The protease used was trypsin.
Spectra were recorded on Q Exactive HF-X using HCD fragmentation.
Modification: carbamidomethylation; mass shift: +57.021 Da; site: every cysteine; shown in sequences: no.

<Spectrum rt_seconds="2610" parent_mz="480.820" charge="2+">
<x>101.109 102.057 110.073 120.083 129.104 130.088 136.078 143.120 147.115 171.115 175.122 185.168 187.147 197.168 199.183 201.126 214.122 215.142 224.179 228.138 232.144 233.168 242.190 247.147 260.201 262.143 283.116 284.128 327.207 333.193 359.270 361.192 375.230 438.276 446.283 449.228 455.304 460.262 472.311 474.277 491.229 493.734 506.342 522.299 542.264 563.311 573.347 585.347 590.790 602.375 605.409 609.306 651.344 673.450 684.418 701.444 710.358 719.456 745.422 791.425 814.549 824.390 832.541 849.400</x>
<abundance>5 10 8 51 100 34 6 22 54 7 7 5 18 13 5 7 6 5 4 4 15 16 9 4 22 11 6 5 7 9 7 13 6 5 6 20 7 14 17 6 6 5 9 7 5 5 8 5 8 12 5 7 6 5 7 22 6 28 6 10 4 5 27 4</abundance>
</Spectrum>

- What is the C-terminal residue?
  Lysine, written K.

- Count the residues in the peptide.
  Number of residues: 8.

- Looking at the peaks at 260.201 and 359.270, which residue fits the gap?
  The two peaks differ by 99.069; this matches valine (V), residue mass 99.068.

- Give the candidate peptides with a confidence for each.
  KLNVFVIK - firm

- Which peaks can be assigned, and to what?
  a1+ 101.109 | imm F 120.083 | y1-H2O+ 129.104 | y1-NH3+ 130.088 | y1+ 147.115 | int(NV) 214.122 | b2-H2O+ 224.179 | int(LN) 228.138 | b2+ 242.190 | int(VF) 247.147 | y2+ 260.201 | int(LNV) 327.207 | y3+ 359.270 | int(NVF) 361.192 | b4-NH3+ 438.276 | b4+ 455.304 | int(NVFV) 460.262 | precursor-NH3++ 472.311 | int(LNVF) 474.277 | y4+ 506.342 | b5-NH3+ 585.347 | b5+ 602.375 | y5+ 605.409 | a6+ 673.450 | b6-NH3+ 684.418 | b6+ 701.444 | y6+ 719.456 | y7+ 832.541

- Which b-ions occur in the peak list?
  b2, b4, b5 and b6.

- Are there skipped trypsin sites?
  Missed sites: 1, after K1.